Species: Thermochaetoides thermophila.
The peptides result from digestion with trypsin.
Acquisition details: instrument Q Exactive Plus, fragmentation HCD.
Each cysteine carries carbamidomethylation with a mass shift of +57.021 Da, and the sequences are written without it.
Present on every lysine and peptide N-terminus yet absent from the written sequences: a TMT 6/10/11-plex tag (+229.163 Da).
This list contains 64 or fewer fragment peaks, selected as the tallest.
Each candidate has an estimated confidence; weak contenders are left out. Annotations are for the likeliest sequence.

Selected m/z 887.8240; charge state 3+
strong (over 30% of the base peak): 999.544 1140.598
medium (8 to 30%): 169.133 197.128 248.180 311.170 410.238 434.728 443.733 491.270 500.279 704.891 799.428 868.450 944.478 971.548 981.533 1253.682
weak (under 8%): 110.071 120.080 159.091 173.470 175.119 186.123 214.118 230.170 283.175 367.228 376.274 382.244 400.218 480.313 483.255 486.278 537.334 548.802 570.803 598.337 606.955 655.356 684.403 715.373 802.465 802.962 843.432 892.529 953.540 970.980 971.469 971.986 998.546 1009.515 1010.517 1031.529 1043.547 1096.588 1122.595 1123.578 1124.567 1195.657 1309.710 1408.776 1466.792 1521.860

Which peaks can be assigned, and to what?
1140.598 [y10]; 999.544 [b7]; 311.170 [int PVN]; 944.478 [y8]; 981.533 [b7-H2O]; 410.238 [int PVNV]; 1253.682 [y11]; 704.891 [b11(2+)]; 491.270 [b7-H2O(2+)]; 500.279 [y4]; 434.728 [b6-H2O(2+)]; 443.733 [b6(2+)]; 868.450 [b6-H2O]; 971.548 [a7]; 197.128 [int PV]; 169.133 [int PV-CO]; 799.428 [b5]; 655.356 [b10(2+)]; 230.170 [intact tag]; 715.373 [y6]; 843.432 [y7]; 548.802 [b8(2+)]; 175.119 [y1]; 367.228 [b1]; 598.337 [b9(2+)]; 1309.710 [b10]; 570.803 [y10(2+)]; 1408.776 [b11]; 1043.547 [y9]; 400.218 [b5(2+)]; 1123.578 [y10-NH3]; 214.118 [int VN]; 1195.657 [b9]; 120.080 [Imm-F]; 684.403 [b4]; 480.313 [b2]; 186.123 [int VN-CO]; 1466.792 [y13]; 1122.595 [y10-H2O]; 1096.588 [b8]; 1521.860 [b12]; 110.071 [Imm-H]; 537.334 [b3]; 483.255 [y4-NH3]

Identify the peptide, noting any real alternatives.
HLGFDSIPVNVIPVTQSQPVER
Estimated confidence: very high, 99%

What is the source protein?
40S ribosomal protein S17-like protein (CTHT_0037790, G0S871, Chaetomium thermophilum), residues 114 to 135.

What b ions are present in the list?
b1, b2, b3, b4, b5, b6, b7, b8, b9, b10, b11 and b12.